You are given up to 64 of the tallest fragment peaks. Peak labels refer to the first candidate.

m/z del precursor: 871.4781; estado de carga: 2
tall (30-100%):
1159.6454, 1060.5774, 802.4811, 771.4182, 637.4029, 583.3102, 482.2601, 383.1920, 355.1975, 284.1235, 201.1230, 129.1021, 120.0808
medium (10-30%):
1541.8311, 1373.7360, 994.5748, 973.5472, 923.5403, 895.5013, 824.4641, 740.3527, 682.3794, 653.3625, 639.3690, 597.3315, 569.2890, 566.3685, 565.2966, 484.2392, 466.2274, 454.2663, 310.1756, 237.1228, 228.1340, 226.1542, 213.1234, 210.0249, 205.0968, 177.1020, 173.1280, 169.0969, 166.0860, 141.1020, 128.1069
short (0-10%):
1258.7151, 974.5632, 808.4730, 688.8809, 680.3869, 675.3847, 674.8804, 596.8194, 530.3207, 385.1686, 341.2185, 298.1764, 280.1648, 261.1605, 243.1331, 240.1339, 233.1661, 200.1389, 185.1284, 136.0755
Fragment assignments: [(120.0808, "imm F"), (166.0860, "y1"), (173.1280, "a2"), (201.1230, "b2"), (237.1228, "y2"), (280.1648, "b3-H2O"), (284.1235, "int. PAD"), (298.1764, "b3"), (341.2185, "int. LNL"), (383.1920, "int. PADV"), (385.1686, "int. TPAD"), (466.2274, "b5-H2O"), (482.2601, "int. PADVV"), (484.2392, "b5"), (565.2966, "b6-H2O"), (566.3685, "int. PKLNL"), (569.2890, "int. PADVVS"), (583.3102, "b6"), (637.4029, "int. PKLNLA"), (682.3794, "b7"), (771.4182, "y15(2+)"), (802.4811, "y7"), (973.5472, "y9"), (1060.5774, "y10"), (1159.6454, "y11"), (1258.7151, "y12"), (1373.7360, "y13"), (1541.8311, "y15")]
Likeliest peptide: VTPADVVSGNPKLNLAF
ID confidence: almost certain, 99%
Backbone bonds with an ion: 10 of 16 | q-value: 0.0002 | Measured neutral mass: 1740.942 Da

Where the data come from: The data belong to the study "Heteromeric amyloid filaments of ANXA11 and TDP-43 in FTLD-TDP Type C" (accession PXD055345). Sample organism: Homo sapiens. The sample: material: prefrontal cortex, sarkosyl-insoluble filament extract; clinical group: FTLD-TDP type C; extract: sarkosyl-insoluble, chymotrypsin digest; fraction: 2. Digestion: chymotrypsin. Instrument and fragmentation method: Q Exactive Plus, HCD.